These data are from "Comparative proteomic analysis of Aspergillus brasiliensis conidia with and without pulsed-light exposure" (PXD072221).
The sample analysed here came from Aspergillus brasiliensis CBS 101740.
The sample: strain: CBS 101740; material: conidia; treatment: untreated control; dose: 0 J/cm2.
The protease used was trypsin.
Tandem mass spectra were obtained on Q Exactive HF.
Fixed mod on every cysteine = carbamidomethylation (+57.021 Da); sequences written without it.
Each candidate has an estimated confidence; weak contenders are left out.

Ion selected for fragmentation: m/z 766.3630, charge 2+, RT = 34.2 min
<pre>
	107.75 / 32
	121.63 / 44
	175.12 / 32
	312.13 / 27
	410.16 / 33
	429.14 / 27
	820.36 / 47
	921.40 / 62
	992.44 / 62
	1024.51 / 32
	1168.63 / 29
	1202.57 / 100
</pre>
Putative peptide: QSNPIATVECQER (90%)
Molecular formula: C61H102N20O24S; Mass error: +1.2 ppm; Share of listed intensity explained: 69%; Cleavages seen: 5 of 12; From protein: WD40 repeat protein poxJ (ASPBRDRAFT_121699, A0A1L9UQT5); Residues: 156-168; Organism: Aspergillus brasiliensis; Precursor neutral mass: 1530.711 Da; Residues whose order the peaks leave open: Q1-N3, P4-I5, V8-E12
Matched peaks: [(175.12, "y1"), (820.36, "y6"), (921.40, "y7"), (992.44, "y8"), (1202.57, "y10"), (312.13, "b3-H2O"), (410.16, "b4-NH3")]